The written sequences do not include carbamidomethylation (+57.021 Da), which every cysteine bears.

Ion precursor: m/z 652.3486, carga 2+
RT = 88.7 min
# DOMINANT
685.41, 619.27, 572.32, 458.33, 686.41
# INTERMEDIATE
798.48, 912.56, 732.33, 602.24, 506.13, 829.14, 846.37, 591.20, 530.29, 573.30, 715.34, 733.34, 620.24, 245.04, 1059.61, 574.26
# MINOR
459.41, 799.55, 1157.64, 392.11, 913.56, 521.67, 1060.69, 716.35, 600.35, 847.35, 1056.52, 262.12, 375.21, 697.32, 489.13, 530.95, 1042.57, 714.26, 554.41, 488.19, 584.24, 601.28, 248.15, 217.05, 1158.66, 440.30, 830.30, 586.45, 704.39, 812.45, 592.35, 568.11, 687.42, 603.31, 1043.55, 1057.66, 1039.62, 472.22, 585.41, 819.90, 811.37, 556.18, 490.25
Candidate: DEFNILNPLTK
ID confidence: firm, 99%
Molecular formula: C59H94N14O19; Calculated mass: 1302.6820 Da; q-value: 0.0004; Organism: Mesomycoplasma hyopneumoniae; Neutral mass: 1302.683 Da; Order taken from the database: D1-E2, P8-L9
Annotation: 245.04 [b2]; 248.15 [y2]; 392.11 [b3]; 458.33 [y4]; 459.41 [y4 M+1]; 489.13 [b4-NH3]; 506.13 [b4]; 530.29 [y9++]; 554.41 [y5-H2O]; 572.32 [y5]; 573.30 [y5 M+1]; 602.24 [b5-NH3]; 603.31 [b5-NH3 M+1]; 619.27 [b5]; 620.24 [b5 M+1]; 685.41 [y6]; 686.41 [y6 M+1]; 714.26 [b6-H2O]; 715.34 [b6-NH3]; 716.35 [b6-NH3 M+1]; 732.33 [b6]; 733.34 [b6 M+1]; 798.48 [y7]; 799.55 [y7 M+1]; 846.37 [b7]; 847.35 [b7 M+1]; 912.56 [y8]; 913.56 [y8 M+1]; 1042.57 [y9-NH3]; 1043.55 [y9-NH3 M+1]; 1056.52 [b9]; 1057.66 [b9 M+1]; 1059.61 [y9]; 1060.69 [y9 M+1]; 1157.64 [b10]; 1158.66 [b10 M+1]

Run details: Species listed for the study: Mesomycoplasma hyopneumoniae 232 and Mycoplasma feriruminatoris. Sample details: strain: 232; material: cells; medium: Hayflick medium without glucose with 0.5% sodium pyruvate; time: 48 h growth. The peptides result from digestion with trypsin. The peptide ions were fragmented by CID; the mass spectrometer was LTQ Orbitrap Velos. Fragments were measured at unit resolution, so match them within 0.5 m/z.